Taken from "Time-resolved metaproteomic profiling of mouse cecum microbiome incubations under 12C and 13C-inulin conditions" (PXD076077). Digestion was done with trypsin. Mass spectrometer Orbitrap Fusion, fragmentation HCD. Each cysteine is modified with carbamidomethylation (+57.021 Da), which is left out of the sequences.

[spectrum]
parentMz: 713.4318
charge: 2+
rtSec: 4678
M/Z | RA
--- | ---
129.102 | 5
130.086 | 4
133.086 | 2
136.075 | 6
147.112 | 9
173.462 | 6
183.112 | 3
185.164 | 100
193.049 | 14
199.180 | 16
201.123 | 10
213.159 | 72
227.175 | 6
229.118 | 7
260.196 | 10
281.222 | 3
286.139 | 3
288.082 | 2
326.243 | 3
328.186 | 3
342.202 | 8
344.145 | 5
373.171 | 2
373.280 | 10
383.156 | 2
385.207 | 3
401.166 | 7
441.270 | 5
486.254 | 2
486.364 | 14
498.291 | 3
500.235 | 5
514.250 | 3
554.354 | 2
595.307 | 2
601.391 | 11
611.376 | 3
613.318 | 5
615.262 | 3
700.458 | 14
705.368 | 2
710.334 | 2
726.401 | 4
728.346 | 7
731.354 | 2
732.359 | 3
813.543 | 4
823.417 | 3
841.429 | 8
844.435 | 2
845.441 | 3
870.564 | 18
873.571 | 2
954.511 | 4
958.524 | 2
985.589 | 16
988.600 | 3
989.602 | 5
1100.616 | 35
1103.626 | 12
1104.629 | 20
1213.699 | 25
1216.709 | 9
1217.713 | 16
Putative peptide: VLIDDGLVDLLIK
P(correct): 99%
Modified residues: none; Formula: C66H116N14O20; Calculated monoisotopic mass: 1424.8490 Da; Precursor mass error: +0.0 ppm; Explained intensity: 73%; Backbone bonds with an ion: 11 of 12; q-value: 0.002; Specificity: one end was not made by the enzyme
Peak assignments:
  129.102 y1-H2O
  130.086 y1-NH3
  147.112 y1
  185.164 a2
  199.180 LI-CO internal
  201.123 ID-CO internal
  213.159 b2
  227.175 LI internal
  229.118 ID internal
  260.196 y2
  286.139 DGL internal
  288.082 DDG internal
  326.243 b3
  328.186 LVD internal
  342.202 LID internal
  344.145 IDD internal
  373.280 y3
  385.207 DGLV internal
  401.166 IDDG internal
  441.270 b4
  486.364 y4
  595.307 b6-H2O
  601.391 y5
  613.318 b6
  700.458 y6
  726.401 b7
  813.543 y7
  870.564 y8
  985.589 y9
  1100.616 y10
  1213.699 y11